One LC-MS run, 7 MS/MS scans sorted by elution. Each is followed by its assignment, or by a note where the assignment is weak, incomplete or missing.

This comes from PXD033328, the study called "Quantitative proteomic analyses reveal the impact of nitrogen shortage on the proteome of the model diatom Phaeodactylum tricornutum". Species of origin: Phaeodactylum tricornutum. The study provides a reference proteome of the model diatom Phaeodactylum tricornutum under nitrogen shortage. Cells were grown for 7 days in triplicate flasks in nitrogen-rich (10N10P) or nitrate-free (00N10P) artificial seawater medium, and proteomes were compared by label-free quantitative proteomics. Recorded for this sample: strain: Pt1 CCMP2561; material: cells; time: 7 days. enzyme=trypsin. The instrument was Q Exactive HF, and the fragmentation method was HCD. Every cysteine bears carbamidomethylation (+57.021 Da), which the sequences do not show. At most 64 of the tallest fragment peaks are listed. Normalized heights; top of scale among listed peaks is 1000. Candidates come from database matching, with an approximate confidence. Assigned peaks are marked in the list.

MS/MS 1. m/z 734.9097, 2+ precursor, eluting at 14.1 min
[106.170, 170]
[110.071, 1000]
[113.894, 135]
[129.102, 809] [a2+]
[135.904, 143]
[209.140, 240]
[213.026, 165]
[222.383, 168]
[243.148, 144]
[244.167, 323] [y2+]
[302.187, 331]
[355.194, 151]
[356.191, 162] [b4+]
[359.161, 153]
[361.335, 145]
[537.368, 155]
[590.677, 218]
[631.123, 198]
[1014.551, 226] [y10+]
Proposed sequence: VGQAVETVGQAGKPK (low)

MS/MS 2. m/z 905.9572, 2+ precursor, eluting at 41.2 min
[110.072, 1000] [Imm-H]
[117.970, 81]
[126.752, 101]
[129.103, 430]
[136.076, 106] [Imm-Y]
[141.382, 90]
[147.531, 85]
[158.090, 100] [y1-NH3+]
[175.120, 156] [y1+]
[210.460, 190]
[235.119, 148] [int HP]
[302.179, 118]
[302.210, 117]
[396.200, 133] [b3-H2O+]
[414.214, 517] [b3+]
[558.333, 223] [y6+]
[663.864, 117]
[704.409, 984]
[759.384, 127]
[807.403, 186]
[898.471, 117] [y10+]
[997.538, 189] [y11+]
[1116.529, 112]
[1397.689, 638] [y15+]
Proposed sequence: YLHPSTDVPAGDIGVGGR (fairly high)
Protein match: Glutamate dehydrogenase (PHATRDRAFT_13951, B7G3X3)

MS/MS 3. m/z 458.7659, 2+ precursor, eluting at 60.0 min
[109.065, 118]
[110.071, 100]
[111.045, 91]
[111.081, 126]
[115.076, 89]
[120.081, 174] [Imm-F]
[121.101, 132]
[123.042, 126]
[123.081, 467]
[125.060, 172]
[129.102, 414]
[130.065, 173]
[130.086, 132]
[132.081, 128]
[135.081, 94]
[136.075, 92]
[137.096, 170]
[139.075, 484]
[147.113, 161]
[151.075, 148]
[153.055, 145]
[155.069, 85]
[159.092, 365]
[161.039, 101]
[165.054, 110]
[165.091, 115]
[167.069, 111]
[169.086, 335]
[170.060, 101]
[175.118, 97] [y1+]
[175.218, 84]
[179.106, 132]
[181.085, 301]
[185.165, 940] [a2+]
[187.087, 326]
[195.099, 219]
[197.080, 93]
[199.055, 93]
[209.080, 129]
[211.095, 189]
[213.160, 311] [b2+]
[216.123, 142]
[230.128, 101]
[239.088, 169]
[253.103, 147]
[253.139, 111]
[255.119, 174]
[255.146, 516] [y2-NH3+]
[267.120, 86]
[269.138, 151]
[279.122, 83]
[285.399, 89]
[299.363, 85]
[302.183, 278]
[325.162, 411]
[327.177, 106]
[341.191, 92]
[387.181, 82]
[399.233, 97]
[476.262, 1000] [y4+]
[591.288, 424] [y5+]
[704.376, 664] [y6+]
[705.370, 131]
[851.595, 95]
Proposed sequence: VLLDGFPR (medium)

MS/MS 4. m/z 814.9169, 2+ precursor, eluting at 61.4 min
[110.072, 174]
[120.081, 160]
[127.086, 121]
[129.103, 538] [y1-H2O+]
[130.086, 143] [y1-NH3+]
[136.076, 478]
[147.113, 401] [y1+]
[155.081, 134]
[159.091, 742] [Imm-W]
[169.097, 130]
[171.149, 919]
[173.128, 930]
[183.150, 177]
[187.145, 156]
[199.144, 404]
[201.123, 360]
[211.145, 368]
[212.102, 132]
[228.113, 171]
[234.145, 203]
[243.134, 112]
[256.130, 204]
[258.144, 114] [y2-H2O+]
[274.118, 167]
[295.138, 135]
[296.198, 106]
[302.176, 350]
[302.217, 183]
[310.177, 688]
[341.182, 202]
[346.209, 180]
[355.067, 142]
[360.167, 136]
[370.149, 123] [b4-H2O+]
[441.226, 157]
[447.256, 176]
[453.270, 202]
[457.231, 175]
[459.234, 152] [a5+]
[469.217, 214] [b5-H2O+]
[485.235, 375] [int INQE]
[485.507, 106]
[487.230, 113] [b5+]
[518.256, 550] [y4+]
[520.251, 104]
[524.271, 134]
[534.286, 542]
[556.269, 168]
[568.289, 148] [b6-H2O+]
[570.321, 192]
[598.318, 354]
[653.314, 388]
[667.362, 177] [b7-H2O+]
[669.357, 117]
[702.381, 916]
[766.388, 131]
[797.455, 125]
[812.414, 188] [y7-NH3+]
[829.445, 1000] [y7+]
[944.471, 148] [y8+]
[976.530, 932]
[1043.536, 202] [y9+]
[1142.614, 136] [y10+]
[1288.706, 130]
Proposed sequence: GGSWVVVDPTINQEK (fairly high)
Protein match: Acetyl-coa carboxylase (ACC1, B7G7S4)

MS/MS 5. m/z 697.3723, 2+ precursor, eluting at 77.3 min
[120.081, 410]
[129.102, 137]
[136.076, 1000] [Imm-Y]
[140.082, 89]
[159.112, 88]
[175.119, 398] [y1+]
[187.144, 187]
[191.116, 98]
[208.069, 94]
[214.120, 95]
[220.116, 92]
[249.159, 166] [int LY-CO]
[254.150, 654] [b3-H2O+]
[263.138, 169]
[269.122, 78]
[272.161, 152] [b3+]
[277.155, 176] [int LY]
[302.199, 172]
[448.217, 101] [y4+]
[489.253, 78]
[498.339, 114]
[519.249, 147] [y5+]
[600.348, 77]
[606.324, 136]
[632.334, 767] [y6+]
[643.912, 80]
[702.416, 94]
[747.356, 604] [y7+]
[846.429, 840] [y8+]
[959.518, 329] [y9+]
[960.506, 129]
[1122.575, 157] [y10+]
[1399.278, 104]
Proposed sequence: GTLYLVDLAGSER (high)
Protein match: Kinesin motor domain-containing protein (PTTT1_LOCUS47867, A0A8J9TLX4)

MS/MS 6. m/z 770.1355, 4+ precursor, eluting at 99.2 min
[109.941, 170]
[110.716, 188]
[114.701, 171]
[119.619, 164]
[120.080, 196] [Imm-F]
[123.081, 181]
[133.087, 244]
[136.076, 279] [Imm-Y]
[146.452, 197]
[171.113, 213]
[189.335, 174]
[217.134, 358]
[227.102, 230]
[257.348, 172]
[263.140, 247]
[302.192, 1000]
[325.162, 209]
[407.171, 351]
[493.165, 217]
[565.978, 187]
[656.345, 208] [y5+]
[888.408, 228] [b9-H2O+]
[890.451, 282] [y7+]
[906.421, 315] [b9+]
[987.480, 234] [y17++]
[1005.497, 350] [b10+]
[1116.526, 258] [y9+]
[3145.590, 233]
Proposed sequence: AALEHPDATVVAVNDPFLTPEYAAYQFK (low)

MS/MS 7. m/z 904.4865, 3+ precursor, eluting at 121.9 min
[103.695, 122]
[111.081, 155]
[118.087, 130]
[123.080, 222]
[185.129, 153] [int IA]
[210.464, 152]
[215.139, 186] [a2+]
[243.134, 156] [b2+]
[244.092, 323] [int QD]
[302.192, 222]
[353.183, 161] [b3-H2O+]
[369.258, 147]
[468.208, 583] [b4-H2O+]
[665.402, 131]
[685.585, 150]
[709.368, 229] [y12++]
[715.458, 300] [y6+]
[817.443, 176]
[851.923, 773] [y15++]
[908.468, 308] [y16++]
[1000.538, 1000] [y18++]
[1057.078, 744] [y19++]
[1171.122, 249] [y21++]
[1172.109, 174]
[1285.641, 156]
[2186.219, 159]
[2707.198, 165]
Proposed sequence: ELQDIIAILGIDELSEEDRLTVAR (fairly high)
Protein match: ATP synthase subunit beta, chloroplastic (atpB, A0T0D2)